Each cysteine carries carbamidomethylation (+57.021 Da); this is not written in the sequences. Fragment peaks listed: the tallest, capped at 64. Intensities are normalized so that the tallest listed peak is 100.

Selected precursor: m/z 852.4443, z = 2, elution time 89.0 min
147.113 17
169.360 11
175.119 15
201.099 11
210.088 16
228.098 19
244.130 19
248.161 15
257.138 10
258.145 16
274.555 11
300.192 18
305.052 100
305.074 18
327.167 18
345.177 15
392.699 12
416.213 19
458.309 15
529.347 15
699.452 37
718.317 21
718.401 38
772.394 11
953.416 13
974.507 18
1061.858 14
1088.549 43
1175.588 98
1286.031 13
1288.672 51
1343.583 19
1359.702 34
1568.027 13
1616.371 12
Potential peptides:
- ASSVALSNCDGLAGLIR (prob. 99%)
Elemental formula: C70H122N22O25S
Calculated monoisotopic mass: 1702.8672 Da
Precursor error: +4.0 ppm
Share of listed intensity explained: 50%
Bond coverage: 9 of 16
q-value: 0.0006
Protein: A disintegrin and metalloproteinase with thrombospondin motifs 2 (Adamts2, Q8C9W3)
Species: Mus musculus
Residues whose order the peaks leave open: A1-V4, C9-D10, G11-L12, G14-I16
Explained peaks:
1175.588,y11
1288.672,y12
1088.549,y10
699.452,y7
1359.702,y13
416.213,b5
228.098,b3-H2O
327.167,b4-H2O
974.507,y9
258.145,internal SVA
529.347,y5
345.177,b4
175.119,y1
458.309,y4

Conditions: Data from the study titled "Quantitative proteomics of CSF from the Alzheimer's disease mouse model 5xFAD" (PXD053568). Organism of origin: Mus musculus. The sample: material: cerebrospinal fluid. Proteolytic enzyme: trypsin. Mass spectrometer Q Exactive HF, fragmentation HCD.